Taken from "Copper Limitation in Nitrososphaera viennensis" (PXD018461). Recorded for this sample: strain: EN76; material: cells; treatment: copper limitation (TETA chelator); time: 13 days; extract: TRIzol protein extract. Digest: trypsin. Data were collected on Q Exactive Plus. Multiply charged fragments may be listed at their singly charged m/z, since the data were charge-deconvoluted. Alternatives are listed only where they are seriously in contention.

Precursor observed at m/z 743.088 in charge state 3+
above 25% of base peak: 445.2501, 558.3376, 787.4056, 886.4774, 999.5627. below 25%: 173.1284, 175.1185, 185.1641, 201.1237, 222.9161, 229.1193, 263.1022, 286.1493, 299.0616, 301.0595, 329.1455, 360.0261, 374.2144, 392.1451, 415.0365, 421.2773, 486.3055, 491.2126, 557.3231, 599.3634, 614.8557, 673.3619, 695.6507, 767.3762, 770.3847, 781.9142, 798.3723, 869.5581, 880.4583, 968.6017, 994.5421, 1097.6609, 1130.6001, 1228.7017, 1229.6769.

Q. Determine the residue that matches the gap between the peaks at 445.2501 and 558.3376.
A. The gap amounts to 113.0875; the matching residue is leucine or isoleucine (L/I) at residue mass 113.0841.

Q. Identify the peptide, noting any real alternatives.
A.
* VTKLDKALVEMIVNDLAAQR 0.99

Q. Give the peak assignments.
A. 886.4774 y8, 787.4056 y7, 558.3376 y5, 445.2501 y4, 999.5627 y9, 673.3619 y6, 201.1237 b2, 1228.7017 b11, 229.1193 internal LD, 1130.6001 y10, 173.1284 a2, 374.2144 y3, 557.3231 b5, 614.8557 b11^2, 968.6017 b9, 1097.6609 b10, 175.1185 y1, 869.5581 b8, 329.1455 internal VND, 286.1493 y2-NH3, 770.3847 y7-NH3